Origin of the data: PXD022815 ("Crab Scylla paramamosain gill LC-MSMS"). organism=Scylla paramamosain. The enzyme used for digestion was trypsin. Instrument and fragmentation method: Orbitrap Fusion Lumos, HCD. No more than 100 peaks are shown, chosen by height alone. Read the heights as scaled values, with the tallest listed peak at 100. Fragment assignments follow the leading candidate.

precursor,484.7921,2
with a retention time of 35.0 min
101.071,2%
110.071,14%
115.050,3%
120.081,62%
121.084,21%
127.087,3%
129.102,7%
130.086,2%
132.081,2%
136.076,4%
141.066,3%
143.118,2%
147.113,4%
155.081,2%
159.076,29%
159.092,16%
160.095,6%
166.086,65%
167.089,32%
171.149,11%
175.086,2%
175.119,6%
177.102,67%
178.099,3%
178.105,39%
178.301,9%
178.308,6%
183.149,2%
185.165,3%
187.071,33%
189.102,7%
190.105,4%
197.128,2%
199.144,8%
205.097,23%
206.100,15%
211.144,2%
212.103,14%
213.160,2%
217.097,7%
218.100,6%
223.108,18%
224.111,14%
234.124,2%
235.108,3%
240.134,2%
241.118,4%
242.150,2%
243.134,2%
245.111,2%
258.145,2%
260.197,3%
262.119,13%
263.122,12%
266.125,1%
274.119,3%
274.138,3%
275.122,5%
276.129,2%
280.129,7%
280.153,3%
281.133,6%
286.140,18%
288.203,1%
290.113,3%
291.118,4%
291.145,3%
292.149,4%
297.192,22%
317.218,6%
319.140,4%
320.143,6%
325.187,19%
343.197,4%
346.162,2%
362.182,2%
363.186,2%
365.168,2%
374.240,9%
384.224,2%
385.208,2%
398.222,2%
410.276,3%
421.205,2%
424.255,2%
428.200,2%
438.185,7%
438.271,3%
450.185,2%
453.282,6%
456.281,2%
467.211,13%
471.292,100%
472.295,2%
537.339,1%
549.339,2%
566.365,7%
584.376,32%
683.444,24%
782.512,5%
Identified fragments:
y1-H2O	129.102
y1-NH3	130.086
y1	147.113
a2	159.076
b2	187.071
internal-PGG	212.103
a3	258.145
y2	260.197
b3	286.140
y3	317.218
internal-LPGG	325.187
y4	374.240
b4	385.208
y5	471.292
y5 M+1	472.295
y6	584.376
y7	683.444
y8	782.512
Peptide call: DAVVLPGGLK (very strong, 99%)
Chemical formula: C44H77N11O13 | Theoretical neutral mass: 967.5702 Da | Error: -0.6 ppm | Share of listed intensity explained: 32% | Precursor neutral mass: 967.570 Da | Order taken from the database: D1-A2